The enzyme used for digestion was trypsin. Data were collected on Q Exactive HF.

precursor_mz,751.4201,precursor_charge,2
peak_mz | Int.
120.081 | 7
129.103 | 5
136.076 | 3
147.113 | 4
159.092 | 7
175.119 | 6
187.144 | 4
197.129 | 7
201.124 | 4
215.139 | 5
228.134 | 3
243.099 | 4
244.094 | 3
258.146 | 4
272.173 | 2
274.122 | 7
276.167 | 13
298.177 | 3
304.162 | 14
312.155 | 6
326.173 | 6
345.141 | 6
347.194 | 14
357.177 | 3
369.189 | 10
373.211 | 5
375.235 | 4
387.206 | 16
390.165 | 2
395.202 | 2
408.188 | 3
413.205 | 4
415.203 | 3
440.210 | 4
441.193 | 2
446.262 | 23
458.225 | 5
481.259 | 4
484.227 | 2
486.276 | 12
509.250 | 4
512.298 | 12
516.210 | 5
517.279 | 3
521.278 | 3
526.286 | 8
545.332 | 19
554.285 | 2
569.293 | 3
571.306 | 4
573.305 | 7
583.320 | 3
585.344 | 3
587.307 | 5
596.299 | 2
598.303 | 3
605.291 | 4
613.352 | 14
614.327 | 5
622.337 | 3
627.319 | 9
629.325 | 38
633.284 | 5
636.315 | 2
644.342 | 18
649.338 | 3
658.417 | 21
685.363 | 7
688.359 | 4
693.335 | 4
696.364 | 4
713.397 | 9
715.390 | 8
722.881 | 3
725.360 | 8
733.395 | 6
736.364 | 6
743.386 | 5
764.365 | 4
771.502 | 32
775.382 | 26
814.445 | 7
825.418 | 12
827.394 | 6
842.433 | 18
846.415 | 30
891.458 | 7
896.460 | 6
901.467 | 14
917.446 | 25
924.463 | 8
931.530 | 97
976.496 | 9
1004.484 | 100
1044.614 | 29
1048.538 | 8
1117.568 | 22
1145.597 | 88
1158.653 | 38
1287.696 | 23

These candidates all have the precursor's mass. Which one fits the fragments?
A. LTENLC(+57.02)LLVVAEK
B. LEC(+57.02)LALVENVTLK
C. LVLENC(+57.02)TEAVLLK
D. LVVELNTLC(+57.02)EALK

Selected: A, LTENLC(+57.02)LLVVAEK. Number of matched b and y ions: 13 for A, 1 for B, 1 for C and 2 for D.

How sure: very high
Assignments: y8 at 931.530 | y10 at 1158.653 | y7 at 771.502 | y9 at 1044.614 | y11 at 1287.696 | y4 at 446.262 | y6 at 658.417 | y5 at 545.332 | internal LC(+57.02)L at 387.206 | y3 at 347.194 | internal C(+57.02)LLV at 486.276 | b2-H2O at 197.129 | b3-H2O at 326.173 | b7-NH3 at 827.394 | internal TEN at 345.141 | b4 at 458.225 | b2 at 215.139 | y1-H2O at 129.103 | a2 at 187.144 | b4-H2O at 440.210 | y2-H2O at 258.146 | b5 at 571.306 | y1 at 147.113 | internal ENL at 357.177 | b4-NH3 at 441.193 | b5-NH3 at 554.285